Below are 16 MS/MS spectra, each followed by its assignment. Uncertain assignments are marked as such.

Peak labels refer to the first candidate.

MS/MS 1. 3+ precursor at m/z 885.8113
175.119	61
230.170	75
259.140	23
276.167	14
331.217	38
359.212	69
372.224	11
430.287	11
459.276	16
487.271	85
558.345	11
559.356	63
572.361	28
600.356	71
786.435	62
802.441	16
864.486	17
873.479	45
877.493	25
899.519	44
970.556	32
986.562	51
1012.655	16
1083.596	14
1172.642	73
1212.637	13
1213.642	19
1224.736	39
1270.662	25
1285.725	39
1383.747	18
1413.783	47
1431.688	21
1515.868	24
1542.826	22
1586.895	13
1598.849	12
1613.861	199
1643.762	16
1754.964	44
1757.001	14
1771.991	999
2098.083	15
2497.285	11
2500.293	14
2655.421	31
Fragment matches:
ion	m/z
y1+	175.119
y13+	1431.688
y15+	1643.762
y17+	2098.083
b1+	331.217
b2+	430.287
b3+	558.345
b5+	1012.655
b7+	1224.736
b10+	1515.868
b11+	1586.895
b13+	1757.001
precursor+	2655.421
intact tag	230.170
Proposed peptide: [TMT6plex]-TVQPK[TMT6plex]PDYGAAVAFFEETAR
ID confidence: 85%

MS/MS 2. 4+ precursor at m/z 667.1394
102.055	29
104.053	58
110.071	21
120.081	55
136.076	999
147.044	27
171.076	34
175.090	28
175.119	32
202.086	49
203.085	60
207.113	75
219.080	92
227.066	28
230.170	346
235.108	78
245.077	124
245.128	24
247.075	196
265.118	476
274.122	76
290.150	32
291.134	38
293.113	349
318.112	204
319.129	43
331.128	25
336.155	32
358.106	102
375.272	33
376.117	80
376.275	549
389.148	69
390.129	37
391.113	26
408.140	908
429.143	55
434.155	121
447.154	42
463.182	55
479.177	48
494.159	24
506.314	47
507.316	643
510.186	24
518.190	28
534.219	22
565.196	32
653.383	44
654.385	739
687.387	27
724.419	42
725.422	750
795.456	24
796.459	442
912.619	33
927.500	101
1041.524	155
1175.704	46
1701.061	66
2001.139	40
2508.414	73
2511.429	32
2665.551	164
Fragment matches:
ion	m/z
y1+	175.119
y6+	912.619
y11+	1701.061
b4+	687.387
immonium E	102.055
immonium Y	136.076
intact tag	230.170
Proposed peptide: [TMT6plex]-ITENYDC[Carbamidomethyl]GTK[TMT6plex]LPGLLK[TMT6plex]R
ID confidence: 90%

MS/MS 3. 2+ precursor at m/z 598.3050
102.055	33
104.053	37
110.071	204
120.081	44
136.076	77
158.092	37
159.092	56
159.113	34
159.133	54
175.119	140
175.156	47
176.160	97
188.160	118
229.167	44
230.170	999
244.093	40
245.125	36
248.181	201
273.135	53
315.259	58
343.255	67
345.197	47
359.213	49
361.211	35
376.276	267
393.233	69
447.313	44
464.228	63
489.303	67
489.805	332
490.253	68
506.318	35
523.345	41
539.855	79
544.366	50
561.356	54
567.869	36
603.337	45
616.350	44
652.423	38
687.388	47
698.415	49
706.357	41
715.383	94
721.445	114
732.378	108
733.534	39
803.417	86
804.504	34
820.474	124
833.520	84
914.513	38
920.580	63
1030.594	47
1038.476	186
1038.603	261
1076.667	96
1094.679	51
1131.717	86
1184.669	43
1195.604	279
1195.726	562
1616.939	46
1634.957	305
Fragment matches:
ion	m/z
y1+	175.119
y4+	464.228
y6+	706.357
b1+	361.211
b2+	490.253
b3+	603.337
b4+	732.378
b5+	803.417
y1-NH3+	158.092
y2-NH3+	245.125
precursor+	1195.604
immonium E	102.055
immonium M	104.053
intact tag	230.170
Proposed peptide: [TMT6plex]-MELEAMSR
ID confidence: 90%

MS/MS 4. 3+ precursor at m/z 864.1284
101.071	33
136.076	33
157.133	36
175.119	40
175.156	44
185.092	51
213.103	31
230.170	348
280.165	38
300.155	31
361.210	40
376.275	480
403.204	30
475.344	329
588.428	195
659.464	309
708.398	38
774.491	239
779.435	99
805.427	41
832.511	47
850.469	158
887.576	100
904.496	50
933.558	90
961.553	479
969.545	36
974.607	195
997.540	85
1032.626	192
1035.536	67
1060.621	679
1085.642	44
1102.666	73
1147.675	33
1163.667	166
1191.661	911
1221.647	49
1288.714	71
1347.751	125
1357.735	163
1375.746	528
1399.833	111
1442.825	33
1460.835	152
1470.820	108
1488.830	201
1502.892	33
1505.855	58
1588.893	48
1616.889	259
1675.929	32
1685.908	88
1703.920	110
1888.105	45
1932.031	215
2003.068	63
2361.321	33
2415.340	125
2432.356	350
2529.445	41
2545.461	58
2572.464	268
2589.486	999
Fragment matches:
ion	m/z
y1+	376.275
y9+	1221.647
b4+	708.398
b5+	779.435
b6+	850.469
b7+	997.540
a7+	969.545
immonium Q	101.071
intact tag	230.170
Proposed peptide: [TMT6plex]-LNHNAAFMQIPMGLEGNFK[TMT6plex]
ID confidence: 90%

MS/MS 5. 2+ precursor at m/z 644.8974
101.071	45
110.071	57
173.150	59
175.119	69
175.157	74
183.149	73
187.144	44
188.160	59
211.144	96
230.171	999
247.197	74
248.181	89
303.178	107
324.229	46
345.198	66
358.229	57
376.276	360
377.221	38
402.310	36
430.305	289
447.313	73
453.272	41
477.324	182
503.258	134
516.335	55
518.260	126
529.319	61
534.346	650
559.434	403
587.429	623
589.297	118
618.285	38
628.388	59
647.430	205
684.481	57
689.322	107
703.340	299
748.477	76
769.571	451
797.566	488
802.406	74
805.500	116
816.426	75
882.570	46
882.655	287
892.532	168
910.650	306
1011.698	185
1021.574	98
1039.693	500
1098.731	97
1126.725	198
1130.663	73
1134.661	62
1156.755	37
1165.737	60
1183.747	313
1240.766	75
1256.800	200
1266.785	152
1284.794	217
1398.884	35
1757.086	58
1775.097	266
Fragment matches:
ion	m/z
y1+	376.276
y2+	447.313
b1+	345.198
b3+	529.319
b4+	628.388
intact tag	230.171
Proposed peptide: [TMT6plex]-DLAVVDAK[TMT6plex]
ID confidence: 90%

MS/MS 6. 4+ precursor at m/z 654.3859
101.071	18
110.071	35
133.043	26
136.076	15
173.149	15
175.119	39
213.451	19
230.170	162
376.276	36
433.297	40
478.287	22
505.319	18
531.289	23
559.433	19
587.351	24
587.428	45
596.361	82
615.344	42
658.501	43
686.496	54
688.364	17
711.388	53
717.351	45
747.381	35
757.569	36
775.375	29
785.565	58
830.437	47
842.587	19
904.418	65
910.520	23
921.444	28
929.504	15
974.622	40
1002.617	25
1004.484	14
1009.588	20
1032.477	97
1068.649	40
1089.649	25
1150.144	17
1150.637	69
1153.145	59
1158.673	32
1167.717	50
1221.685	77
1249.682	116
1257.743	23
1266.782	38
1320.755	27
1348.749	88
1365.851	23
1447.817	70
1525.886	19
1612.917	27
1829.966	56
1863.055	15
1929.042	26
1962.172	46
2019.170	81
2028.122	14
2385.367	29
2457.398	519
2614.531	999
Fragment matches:
ion	m/z
y1+	376.276
y2+	433.297
y3+	596.361
y4+	711.388
y5+	1068.649
y6+	1167.717
y7+	1266.782
y8+	1365.851
y9+	1525.886
y10+	1612.917
y12+	1829.966
y13+	1929.042
b1+	587.428
b2+	686.496
b3+	785.565
b4+	842.587
b5+	1002.617
b6+	1089.649
b7+	1249.682
b8+	1348.749
b9+	1447.817
b12+	2019.170
a1+	559.433
a2+	658.501
a3+	757.569
a5+	974.622
a7+	1221.685
a8+	1320.755
precursor+	2614.531
immonium C(cam)	133.043
immonium Y	136.076
intact tag	230.170
Proposed peptide: [TMT6plex]-K[TMT6plex]VVGC[Carbamidomethyl]SC[Carbamidomethyl]VVVK[TMT6plex]DYGK[TMT6plex]
ID confidence: 99%

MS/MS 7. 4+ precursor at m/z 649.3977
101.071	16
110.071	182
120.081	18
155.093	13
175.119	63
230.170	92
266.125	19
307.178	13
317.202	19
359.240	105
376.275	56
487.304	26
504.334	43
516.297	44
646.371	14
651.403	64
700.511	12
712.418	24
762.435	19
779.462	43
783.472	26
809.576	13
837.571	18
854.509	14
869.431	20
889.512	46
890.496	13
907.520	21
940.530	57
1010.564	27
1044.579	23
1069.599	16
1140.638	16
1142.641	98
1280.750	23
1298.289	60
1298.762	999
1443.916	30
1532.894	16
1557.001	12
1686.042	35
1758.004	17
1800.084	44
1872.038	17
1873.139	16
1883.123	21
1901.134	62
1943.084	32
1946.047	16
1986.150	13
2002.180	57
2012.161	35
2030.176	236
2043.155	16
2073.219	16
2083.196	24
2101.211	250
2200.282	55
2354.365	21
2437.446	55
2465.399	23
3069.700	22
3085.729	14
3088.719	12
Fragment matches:
ion	m/z
y1+	376.275
y9+	1532.894
y11+	1758.004
b2+	700.511
b3+	837.571
a3+	809.576
immonium Q	101.071
immonium H	110.071
intact tag	230.170
Proposed peptide: [TMT6plex]-LK[TMT6plex]HPQAEEIEK[TMT6plex]DIK[TMT6plex]
ID confidence: 90%

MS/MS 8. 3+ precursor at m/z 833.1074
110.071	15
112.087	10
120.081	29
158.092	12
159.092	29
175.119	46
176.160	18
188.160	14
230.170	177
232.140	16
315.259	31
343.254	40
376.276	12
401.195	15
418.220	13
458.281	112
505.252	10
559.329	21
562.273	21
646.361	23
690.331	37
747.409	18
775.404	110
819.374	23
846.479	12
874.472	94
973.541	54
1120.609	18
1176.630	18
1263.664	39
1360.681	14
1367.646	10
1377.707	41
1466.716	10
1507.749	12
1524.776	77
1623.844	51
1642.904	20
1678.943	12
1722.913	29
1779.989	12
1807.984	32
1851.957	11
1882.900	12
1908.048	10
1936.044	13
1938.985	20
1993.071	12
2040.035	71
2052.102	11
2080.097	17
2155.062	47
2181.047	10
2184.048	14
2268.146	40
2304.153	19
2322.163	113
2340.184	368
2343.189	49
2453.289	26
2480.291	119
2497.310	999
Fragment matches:
ion	m/z
y1+	175.119
y2+	232.140
y3+	418.220
y4+	505.252
y5+	562.273
y6+	690.331
y7+	819.374
y8+	1176.630
y9+	1263.664
y10+	1377.707
y11+	1524.776
y12+	1623.844
y13+	1722.913
y14+	1851.957
y15+	1938.985
y16+	2040.035
y17+	2155.062
b1+	343.254
b2+	458.281
b3+	559.329
b4+	646.361
b5+	775.404
b6+	874.472
b7+	973.541
b8+	1120.609
b11+	1678.943
b12+	1807.984
b13+	1936.044
b14+	1993.071
b15+	2080.097
y1-NH3+	158.092
y3-NH3+	401.195
y10-NH3+	1360.681
y11-NH3+	1507.749
a1+	315.259
a5+	747.409
a6+	846.479
a12+	1779.989
a13+	1908.048
a15+	2052.102
precursor+	2497.310
immonium R-NH3	112.087
immonium F	120.081
immonium W	159.092
intact tag	230.170
Proposed peptide: [TMT6plex]-LDTSEVVFNSK[TMT6plex]EQGSWGR
ID confidence: 99%

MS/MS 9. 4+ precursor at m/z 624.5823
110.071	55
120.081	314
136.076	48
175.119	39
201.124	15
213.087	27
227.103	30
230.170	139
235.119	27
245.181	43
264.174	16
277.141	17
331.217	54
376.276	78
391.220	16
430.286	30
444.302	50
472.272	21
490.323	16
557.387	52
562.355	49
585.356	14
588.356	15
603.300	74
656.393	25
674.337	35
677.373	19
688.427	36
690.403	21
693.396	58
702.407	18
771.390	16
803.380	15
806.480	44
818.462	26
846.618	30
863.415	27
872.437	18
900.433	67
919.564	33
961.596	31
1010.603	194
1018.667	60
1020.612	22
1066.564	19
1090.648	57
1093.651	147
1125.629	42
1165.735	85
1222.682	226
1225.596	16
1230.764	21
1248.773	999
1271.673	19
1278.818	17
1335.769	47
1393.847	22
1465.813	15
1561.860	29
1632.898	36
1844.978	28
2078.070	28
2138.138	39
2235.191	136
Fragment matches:
ion	m/z
y1+	175.119
y6+	1010.603
y7+	1125.629
y8+	1222.682
y9+	1335.769
y11+	1561.860
y12+	1632.898
y14+	1844.978
y16+	2138.138
y17+	2235.191
b7+	863.415
int(PHR)	391.220
int(PHRPD)	603.300
int(PHRPDA)	674.337
immonium H	110.071
immonium F	120.081
intact tag	230.170
Proposed peptide: [Acetyl]-AFPHRPDAPELPDFSMLK[TMT6plex]R
ID confidence: 99%

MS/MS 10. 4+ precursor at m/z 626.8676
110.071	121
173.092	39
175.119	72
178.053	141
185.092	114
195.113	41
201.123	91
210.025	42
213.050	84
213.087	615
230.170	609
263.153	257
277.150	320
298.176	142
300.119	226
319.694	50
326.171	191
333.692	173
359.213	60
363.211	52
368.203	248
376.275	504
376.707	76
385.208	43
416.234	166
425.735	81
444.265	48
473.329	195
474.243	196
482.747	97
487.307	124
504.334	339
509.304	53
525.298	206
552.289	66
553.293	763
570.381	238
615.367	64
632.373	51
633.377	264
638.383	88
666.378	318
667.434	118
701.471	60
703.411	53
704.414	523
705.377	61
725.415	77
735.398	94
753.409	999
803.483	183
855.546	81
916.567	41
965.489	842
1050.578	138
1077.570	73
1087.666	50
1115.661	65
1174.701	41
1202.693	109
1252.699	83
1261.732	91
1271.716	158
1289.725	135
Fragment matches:
ion	m/z
y1+	376.275
y2+	473.329
y3+	570.381
y4+	667.434
b2+	701.471
b4+	855.546
b6+	1115.661
b7+	1202.693
b8+	1289.725
b8-H2O+	1271.716
a6+	1087.666
a7+	1174.701
a8+	1261.732
intact tag	230.170
Proposed peptide: [TMT6plex]-NK[TMT6plex]PGPYSSVPPPSAPPPK[TMT6plex]
ID confidence: 90%

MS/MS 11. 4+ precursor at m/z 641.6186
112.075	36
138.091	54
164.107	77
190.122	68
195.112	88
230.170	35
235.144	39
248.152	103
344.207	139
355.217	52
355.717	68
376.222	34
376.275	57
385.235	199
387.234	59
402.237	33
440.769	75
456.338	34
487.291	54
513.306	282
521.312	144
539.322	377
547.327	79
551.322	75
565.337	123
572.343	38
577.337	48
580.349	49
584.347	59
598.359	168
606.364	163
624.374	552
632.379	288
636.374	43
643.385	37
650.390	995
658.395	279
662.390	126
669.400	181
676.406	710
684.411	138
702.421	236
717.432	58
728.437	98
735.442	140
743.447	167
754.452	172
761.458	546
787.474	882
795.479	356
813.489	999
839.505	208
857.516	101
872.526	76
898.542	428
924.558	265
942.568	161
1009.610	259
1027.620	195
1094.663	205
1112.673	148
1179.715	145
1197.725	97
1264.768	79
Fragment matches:
ion	m/z
y1+	376.275
b2+	456.338
intact tag	230.170
Proposed peptide: [TMT6plex]-LIQEQEQELVGALAADLHK[TMT6plex]
ID confidence: 45%

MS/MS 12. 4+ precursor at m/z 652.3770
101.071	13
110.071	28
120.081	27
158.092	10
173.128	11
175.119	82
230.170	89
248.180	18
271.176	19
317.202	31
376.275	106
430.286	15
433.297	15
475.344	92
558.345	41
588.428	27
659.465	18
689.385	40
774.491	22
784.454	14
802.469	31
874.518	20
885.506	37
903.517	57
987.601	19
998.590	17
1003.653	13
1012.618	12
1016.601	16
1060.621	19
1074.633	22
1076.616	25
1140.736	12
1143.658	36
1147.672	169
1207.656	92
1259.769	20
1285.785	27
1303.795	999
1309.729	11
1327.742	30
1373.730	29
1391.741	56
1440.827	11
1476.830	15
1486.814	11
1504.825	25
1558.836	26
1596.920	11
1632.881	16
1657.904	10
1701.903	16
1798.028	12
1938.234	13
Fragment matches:
ion	m/z
y1+	376.275
y2+	475.344
y3+	588.428
y4+	659.465
y5+	774.491
b5+	1060.621
b6+	1207.656
b8+	1391.741
b9+	1504.825
b10+	1632.881
b6-CH4SO+	1143.658
b8-CH4SO+	1327.742
b8-H2O+	1373.730
b9-CH4SO+	1440.827
b9-H2O+	1486.814
b11-H2O+	1701.903
a9+	1476.830
immonium Q	101.071
intact tag	230.170
Proposed peptide: [TMT6plex]-MNK[TMT6plex]EVM[Oxidation]PSIQSLDALVK[TMT6plex]
ID confidence: 70%
Other possibilities: [TMT6plex]-M[Oxidation]NK[TMT6plex]EVMPSIQSLDALVK[TMT6plex] (confidence 30%)
These differ only in where the modification sits.

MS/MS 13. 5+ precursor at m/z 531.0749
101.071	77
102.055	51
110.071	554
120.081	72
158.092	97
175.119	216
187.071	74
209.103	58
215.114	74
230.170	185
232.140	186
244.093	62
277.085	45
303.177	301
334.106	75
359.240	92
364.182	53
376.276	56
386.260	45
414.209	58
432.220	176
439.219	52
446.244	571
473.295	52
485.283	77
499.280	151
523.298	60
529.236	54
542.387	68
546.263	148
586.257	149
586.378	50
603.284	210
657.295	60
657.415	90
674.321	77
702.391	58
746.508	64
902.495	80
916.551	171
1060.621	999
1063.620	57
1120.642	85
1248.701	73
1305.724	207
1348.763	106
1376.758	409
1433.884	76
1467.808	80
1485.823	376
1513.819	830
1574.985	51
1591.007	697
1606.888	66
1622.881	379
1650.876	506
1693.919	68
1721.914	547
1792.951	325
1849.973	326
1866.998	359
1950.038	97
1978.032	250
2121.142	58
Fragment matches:
ion	m/z
y1+	175.119
y2+	232.140
y3+	303.177
y4+	432.220
y5+	546.263
y6+	603.284
y7+	674.321
b4+	916.551
b5+	1063.620
b6+	1120.642
b7+	1248.701
b8+	1305.724
b9+	1376.758
b10+	1513.819
b11+	1650.876
b12+	1721.914
b13+	1792.951
b14+	1849.973
b15+	1978.032
y1-NH3+	158.092
y2-NH3+	215.114
y4-H2O+	414.209
y5-NH3+	529.236
y6-NH3+	586.257
y7-NH3+	657.295
a9+	1348.763
a10+	1485.823
a11+	1622.881
a12+	1693.919
a15+	1950.038
int(AH)	209.103
int(NE)	244.093
immonium Q	101.071
immonium E	102.055
immonium H	110.071
immonium F	120.081
intact tag	230.170
Proposed peptide: [TMT6plex]-EAEK[TMT6plex]FGQGAHHAAGQAGNEAGR
ID confidence: 99%

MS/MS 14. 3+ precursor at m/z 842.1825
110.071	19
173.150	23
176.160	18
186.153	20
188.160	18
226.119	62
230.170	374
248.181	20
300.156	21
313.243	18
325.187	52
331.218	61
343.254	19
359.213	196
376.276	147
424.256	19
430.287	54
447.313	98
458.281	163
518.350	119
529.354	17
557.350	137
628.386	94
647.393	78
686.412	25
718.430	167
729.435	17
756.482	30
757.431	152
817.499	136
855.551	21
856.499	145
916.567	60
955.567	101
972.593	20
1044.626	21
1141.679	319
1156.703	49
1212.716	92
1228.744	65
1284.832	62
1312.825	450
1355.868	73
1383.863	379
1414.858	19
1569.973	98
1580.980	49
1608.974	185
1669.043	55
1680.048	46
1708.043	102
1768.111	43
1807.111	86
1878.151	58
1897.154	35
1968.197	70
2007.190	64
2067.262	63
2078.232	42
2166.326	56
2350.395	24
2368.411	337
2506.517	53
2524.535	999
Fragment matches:
ion	m/z
y1+	376.276
y2+	447.313
y3+	518.350
y4+	647.393
y5+	718.430
y6+	817.499
y7+	916.567
y8+	1044.626
y9+	1141.679
y10+	1212.716
y11+	1569.973
y12+	1669.043
y13+	1768.111
y14+	1897.154
y15+	1968.197
y16+	2067.262
y17+	2166.326
b1+	359.213
b2+	458.281
b3+	557.350
b4+	628.386
b5+	757.431
b6+	856.499
b7+	955.567
b8+	1312.825
b9+	1383.863
b11+	1608.974
b12+	1708.043
b13+	1807.111
b14+	1878.151
b15+	2007.190
b16+	2078.232
a1+	331.218
a2+	430.287
a3+	529.354
a5+	729.435
a8+	1284.832
a9+	1355.868
a11+	1580.980
a12+	1680.048
precursor+	2524.535
int(PQ)	226.119
int(VAE)	300.156
int(PQV)	325.187
int(PQVV)	424.256
intact tag	230.170
Proposed peptide: [TMT6plex]-EVVAEVVK[TMT6plex]APQVVAEAAK[TMT6plex]
ID confidence: 99%

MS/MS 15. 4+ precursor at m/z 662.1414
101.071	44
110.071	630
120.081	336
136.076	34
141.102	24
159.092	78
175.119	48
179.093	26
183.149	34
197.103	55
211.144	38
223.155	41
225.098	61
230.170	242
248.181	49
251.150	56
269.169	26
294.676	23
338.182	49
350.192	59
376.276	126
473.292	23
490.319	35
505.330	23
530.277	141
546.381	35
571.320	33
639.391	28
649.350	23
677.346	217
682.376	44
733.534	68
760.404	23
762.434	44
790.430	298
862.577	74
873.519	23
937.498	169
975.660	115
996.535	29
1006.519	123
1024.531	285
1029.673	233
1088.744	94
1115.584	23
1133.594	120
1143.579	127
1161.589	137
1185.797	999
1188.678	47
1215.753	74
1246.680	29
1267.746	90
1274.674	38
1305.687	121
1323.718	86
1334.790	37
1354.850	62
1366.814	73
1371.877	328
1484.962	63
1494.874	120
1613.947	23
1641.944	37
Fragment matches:
ion	m/z
y1+	376.276
y2+	733.534
y3+	862.577
y4+	975.660
y5+	1088.744
y6+	1185.797
y7+	1371.877
y8+	1484.962
b3+	530.277
b4+	677.346
b5+	790.430
b6+	937.498
b7+	1024.531
b8+	1161.589
b9+	1274.674
y7-NH3+	1354.850
b7-H2O+	1006.519
b8-H2O+	1143.579
a4+	649.350
a5+	762.434
a7+	996.535
a8+	1133.594
a9+	1246.680
int(PL-CO)	183.149
int(SH-CO)	197.103
int(PL)	211.144
int(HL-CO)	223.155
int(SH)	225.098
int(HL)	251.150
int(SHL)	338.182
immonium H	110.071
immonium F	120.081
immonium W	159.092
intact tag	230.170
Proposed peptide: [TMT6plex]-GNEFLFSHLWPLIEK[TMT6plex]K[TMT6plex]
ID confidence: 99%

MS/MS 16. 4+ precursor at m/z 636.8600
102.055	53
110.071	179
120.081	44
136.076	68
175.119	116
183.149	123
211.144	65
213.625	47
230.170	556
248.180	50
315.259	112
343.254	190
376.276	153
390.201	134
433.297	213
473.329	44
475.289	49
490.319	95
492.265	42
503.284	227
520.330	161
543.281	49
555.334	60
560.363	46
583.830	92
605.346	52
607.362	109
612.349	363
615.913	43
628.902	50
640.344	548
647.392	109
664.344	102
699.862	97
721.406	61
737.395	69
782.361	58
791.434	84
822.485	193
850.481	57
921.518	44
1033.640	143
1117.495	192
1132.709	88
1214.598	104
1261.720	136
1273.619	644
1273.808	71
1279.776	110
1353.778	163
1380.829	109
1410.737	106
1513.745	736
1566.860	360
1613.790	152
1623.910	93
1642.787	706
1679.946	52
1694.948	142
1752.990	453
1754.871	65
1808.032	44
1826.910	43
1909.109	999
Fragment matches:
ion	m/z
y1+	376.276
y2+	490.319
y3+	605.346
y5+	1033.640
y6+	1132.709
y7+	1279.776
y8+	1380.829
y10+	1623.910
y11+	1694.948
y12+	1808.032
b1+	390.201
b2+	503.284
b3+	640.344
b4+	737.395
b5+	850.481
b6+	921.518
a2+	475.289
a3+	612.349
a5+	822.485
immonium E	102.055
immonium H	110.071
immonium F	120.081
intact tag	230.170
Proposed peptide: [TMT6plex]-C[Carbamidomethyl]LHPLANETFVAK[TMT6plex]DNK[TMT6plex]
ID confidence: 99%

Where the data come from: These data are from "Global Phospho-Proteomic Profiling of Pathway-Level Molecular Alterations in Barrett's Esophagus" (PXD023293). Sampled organism(s): Homo sapiens. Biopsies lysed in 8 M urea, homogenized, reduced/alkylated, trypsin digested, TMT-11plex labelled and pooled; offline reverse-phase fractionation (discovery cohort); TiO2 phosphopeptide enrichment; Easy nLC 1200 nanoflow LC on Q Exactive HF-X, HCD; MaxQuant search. For digestion, trypsin was used. The instrument was Q Exactive HF-X. Note that fragments of known charge are reported as if singly charged.